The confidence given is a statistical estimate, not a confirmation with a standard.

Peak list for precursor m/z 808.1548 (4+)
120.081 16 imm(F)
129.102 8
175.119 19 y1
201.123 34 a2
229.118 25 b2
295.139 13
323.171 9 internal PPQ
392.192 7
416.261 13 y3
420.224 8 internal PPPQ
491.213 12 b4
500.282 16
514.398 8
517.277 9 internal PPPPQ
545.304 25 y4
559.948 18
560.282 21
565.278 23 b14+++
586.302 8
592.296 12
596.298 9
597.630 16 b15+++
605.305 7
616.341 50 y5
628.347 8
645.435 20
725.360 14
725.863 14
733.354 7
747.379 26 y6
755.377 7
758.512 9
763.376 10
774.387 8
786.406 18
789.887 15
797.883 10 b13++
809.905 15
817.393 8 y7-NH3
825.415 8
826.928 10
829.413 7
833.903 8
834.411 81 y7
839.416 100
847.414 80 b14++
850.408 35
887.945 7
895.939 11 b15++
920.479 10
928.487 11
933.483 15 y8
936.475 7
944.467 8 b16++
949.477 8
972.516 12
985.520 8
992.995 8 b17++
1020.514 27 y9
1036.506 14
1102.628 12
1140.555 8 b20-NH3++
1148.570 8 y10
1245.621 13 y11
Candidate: DLFDM[Oxidation]KPFEDALRVPPPPQSVSMAEQLR
ID confidence: high
Elemental formula: C143H225N37O44S2
Error: -1.4 ppm
Cleavages seen: 16 of 27
Species: Homo sapiens

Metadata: The sample was prepared from Homo sapiens. The peptides come from proteins digested with trypsin. Which fragmentation method? HCD.